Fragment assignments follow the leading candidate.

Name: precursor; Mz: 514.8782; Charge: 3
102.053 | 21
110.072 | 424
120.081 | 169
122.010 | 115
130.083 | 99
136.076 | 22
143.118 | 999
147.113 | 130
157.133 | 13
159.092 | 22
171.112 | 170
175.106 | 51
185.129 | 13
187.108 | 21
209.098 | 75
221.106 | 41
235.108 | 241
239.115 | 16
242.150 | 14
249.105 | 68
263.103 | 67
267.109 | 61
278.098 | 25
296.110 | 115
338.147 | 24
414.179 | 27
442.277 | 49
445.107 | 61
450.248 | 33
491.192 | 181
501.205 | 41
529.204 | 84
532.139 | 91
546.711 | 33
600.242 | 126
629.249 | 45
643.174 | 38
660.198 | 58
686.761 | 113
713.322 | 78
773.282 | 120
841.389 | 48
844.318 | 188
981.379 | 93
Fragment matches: y1 (147.113), y2 (296.110), y3 (445.107), y4 (532.139), y5 (660.198), y6 (773.282), y7 (844.318), y8 (981.379), y8^2+ (491.192), y10^2+ (629.249), y11^2+ (686.761), b2 (171.112), y2-18 (278.098), y5-17 (643.174), y9-18^2+ (546.711), a2 (143.118), internal-AL-28 (157.133), internal-AL (185.129), internal-DF-28 (235.108), internal-EH-28 (239.115), internal-LQ (242.150), internal-DF (263.103), internal-EH (267.109), internal-EHA (338.147), internal-FEH (414.179), internal-HALQ (450.248), internal-DFEH (529.204), immonium H (110.072), immonium F (120.081)
Candidate: AVDFEHALQSC(mmts)C(mmts)K, near certain, 99%
Modifications: methylthio (MMTS) blocking on C11 and methylthio (MMTS) blocking on C12
Theoretical neutral mass: 1541.6135 Da
Precursor mass error: -0.5 ppm
Bonds covered: 10 of 12
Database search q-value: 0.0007
Measured neutral mass: 1541.613 Da

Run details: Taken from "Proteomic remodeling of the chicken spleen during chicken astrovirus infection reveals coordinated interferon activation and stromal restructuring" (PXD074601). The sample originates from Gallus gallus. Conditions of this sample: strain: specific-pathogen-free White Leghorn; material: spleen; time: 4 days post-infection. Enzymatic digestion was performed using trypsin. The instrument in this experiment was Q Exactive.